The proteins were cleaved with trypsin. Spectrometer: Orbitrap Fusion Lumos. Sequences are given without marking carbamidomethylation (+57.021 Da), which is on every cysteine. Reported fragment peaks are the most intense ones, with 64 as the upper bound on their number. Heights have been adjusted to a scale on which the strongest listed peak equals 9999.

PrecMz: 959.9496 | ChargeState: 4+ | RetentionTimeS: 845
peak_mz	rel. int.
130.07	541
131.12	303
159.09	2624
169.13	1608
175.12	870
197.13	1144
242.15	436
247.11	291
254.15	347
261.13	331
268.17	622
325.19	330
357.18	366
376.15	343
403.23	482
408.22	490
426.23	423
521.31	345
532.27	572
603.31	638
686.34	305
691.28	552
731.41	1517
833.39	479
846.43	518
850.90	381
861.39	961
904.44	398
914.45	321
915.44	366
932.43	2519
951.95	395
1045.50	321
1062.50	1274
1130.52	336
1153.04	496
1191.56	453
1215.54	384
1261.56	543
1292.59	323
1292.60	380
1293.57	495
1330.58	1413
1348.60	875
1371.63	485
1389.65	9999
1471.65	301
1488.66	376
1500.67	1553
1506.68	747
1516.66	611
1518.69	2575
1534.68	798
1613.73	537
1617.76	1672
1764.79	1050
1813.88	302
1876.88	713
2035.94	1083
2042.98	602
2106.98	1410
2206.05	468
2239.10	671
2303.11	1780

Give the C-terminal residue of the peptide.
Residue: arginine (R).

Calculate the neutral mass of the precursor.
3835.769 Da, from (m/z − 1.00728) × 4.

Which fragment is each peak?
159.09: imm. W; 169.13: internal-PV-CO; 175.12: y1; 197.13: internal-PV; 242.15: b2; 247.11: internal-M(ox)V; 261.13: internal-LM(ox); 268.17: internal-PVA; 325.19: internal-PVAG; 357.18: b3; 376.15: internal-M(ox)VE; 403.23: y3; 426.23: internal-PVAGT; 532.27: y4; 603.31: y5; 731.41: y6; 833.39: a7; 846.43: y7; 861.39: b7; 904.44: a8; 932.43: b8; 1062.50: y9; 1130.52: b10; 1191.56: y10; 1261.56: b11; 1292.60: y11; 1330.58: b12-H2O; 1348.60: b12; 1371.63: y12-H2O; 1389.65: y12; 1500.67: y13-H2O; 1506.68: a13; 1516.66: b13-H2O; 1518.69: y13; 1534.68: b13; 1613.73: b14-H2O; 1617.76: y14; 1764.79: y15; 1813.88: y16-CH4SO; 2035.94: y18; 2042.98: y19-CH4SO; 2106.98: y19; 2206.05: y20; 2239.10: y21-CH4SO; 2303.11: y21

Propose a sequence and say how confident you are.
LQDYGFHAPTMSWPVAGTLM(ox)VEPTESEDKAELDR - 99%

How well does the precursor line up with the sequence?
Since the calculated m/z is 959.9500, the error works out to -0.4 ppm.

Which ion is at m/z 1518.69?
m/z 1518.69 corresponds to y13, i.e. the last 13 residues (EPTESEDKAELDR), charge 1+.